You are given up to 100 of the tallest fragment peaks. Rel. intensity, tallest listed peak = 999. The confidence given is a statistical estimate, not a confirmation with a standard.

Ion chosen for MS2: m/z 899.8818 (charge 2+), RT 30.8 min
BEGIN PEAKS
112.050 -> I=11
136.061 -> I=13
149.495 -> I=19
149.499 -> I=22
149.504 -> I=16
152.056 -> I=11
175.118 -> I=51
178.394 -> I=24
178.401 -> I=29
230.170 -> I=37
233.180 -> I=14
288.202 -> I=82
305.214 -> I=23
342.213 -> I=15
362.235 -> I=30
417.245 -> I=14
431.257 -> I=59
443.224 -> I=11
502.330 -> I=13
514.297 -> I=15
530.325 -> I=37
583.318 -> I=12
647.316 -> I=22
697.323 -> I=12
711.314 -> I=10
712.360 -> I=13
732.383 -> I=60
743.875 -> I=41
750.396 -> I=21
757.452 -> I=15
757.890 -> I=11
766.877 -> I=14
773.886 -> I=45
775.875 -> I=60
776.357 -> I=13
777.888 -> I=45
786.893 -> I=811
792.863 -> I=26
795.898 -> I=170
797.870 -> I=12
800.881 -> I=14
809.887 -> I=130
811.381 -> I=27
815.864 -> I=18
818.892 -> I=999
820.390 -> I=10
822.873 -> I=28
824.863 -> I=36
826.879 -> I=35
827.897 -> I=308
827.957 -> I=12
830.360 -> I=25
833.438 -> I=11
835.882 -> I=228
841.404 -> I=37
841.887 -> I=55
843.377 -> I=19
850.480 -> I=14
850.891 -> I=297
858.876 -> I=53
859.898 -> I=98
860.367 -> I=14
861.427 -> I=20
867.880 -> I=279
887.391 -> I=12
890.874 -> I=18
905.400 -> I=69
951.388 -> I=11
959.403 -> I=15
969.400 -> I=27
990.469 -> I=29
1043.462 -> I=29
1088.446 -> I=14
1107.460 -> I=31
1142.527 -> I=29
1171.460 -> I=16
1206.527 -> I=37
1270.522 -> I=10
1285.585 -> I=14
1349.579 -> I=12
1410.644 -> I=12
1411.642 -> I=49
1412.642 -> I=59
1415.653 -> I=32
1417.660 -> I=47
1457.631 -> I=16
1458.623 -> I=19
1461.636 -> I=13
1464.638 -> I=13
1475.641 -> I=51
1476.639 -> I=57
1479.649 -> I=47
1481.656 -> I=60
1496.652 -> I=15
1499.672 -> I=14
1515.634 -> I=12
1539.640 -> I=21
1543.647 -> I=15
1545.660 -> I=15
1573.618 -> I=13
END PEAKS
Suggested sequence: (+304.21)-GS(+79.97)VSDEEM(+15.99)M(+15.99)ELR - 90%
Mods: a TMTpro tag on the N-terminus, phosphorylation on S2, oxidation on M8 and oxidation on M9; Elemental formula: C62[13C]7H117N16[15N]2O31PS2; Monoisotopic mass: 1797.7487 Da; Error: +0.2 ppm; Source protein: Plastin-2 (LCP1, P13796); Observed mass: 1797.749 Da; Order not fixed by the main ion series: S4-D5
Fragment matches: y1+ 175.118; y2+ 288.202; y3+ 417.245; y5+ 711.314; y7+ 969.400; y9+ 1171.460; y10+ 1270.522; b1+ 362.235; b5+ 830.360; b6+ 959.403; b7+ 1088.446; y5-CH4SO+ 647.316; y6-CH4SO+ 776.357; y7-CH4SO+ 905.400; y7-H2O+ 951.388; y9-CH4SO+ 1107.460; y10-CH4SO+ 1206.527; b2-H3PO4+ 431.257; b3-H3PO4+ 530.325; b4-H2O+ 697.323; b5-H3PO4+ 732.383; b6-H3PO4+ 861.427; b7-H3PO4+ 990.469; p-H3PO4++ 850.891; p-CH4SO++ 867.880; p-H2O++ 890.874; cleaved tag 305.214

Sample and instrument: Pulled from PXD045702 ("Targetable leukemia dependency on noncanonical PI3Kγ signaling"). Origin (species): Homo sapiens. The sample: extract: phosphopeptide enrichment (Fe-NTA). The digest was prepared with trypsin. Spectra were acquired by HCD fragmentation; the instrument was Orbitrap Fusion Lumos.